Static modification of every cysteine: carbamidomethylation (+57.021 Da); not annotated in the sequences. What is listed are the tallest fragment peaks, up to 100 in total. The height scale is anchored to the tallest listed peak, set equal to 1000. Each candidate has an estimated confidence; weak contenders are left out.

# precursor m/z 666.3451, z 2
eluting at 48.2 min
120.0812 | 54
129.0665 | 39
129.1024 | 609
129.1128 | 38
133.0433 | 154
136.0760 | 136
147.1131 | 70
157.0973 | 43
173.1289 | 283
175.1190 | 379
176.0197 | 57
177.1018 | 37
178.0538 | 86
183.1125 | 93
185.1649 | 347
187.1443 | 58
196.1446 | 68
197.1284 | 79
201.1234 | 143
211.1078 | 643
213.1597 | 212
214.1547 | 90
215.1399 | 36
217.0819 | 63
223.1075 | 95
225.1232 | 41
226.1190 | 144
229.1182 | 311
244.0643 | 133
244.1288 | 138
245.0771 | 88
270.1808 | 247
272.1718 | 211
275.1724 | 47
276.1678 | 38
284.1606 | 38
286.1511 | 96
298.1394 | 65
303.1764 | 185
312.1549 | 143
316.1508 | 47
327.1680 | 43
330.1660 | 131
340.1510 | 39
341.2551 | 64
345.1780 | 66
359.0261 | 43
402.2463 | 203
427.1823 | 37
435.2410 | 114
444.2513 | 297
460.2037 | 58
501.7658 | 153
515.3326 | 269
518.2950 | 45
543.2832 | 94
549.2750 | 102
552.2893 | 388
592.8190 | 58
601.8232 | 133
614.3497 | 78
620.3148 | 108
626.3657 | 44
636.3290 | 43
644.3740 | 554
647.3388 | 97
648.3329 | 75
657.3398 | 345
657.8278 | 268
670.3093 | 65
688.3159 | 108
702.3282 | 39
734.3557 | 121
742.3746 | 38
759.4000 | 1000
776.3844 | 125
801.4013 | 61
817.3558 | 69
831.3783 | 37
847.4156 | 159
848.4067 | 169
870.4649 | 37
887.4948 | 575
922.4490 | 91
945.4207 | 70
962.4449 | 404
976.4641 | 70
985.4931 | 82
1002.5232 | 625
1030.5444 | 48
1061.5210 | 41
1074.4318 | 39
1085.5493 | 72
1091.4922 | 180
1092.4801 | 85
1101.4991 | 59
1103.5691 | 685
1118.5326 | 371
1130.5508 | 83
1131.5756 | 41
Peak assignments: R immonium at 129.1128; y1 at 175.1190; int LV-28 at 185.1649; a2 at 201.1234; b2-18 at 211.1078; int LV at 213.1597; int TD at 217.0819; b2 at 229.1182; int DK at 244.1288; int DE at 245.0771; y2-17 at 286.1511; int VTD-18 at 298.1394; y2 at 303.1764; b3-18 at 312.1549; int VTD at 316.1508; int TDK-18 at 327.1680; b3 at 330.1660; int TDK at 345.1780; y3 at 402.2463; b4-18 at 427.1823; y7^2 at 444.2513; int TDKD at 460.2037; y8^2 at 501.7658; y4 at 515.3326; y9-18^2 at 543.2832; y9^2 at 552.2893; y10-18^2 at 592.8190; y10^2 at 601.8232; y5-18 at 626.3657; y5 at 644.3740; parent-18^2 at 657.3398; parent-17^2 at 657.8278; b6-18 at 670.3093; b6 at 688.3159; y6-17 at 742.3746; y6 at 759.4000; b7 at 817.3558; y7-17 at 870.4649; y7 at 887.4948; y8-17 at 985.4931; y8 at 1002.5232; y9 at 1103.5691
Rank 1: [Acetyl]-SVTDKDELVQR
Est. probability: 0.99
Chemical formula: C55H94N16O22
Calculated monoisotopic mass: 1330.6729 Da
Cleavages seen: 10 of 10
Measured neutral mass: 1330.676 Da
Apparently also in the isolation window: QLDEAEEEITR, charge 2, m/z 666.82; its peaks: y2 at 276.1678; y4 at 518.2950; y5 at 647.3388; y6 at 776.3844; y7 at 847.4156; y8 at 976.4641; y9 at 1091.4922

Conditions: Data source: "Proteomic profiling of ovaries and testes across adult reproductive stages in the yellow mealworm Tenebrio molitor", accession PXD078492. The sample originates from Tenebrio molitor. Experimental condition: material: ovary; time: 1 days post-eclosion. Proteolysis was carried out with trypsin. The fragmentation method was HCD, and the measurements were made on Q Exactive HF.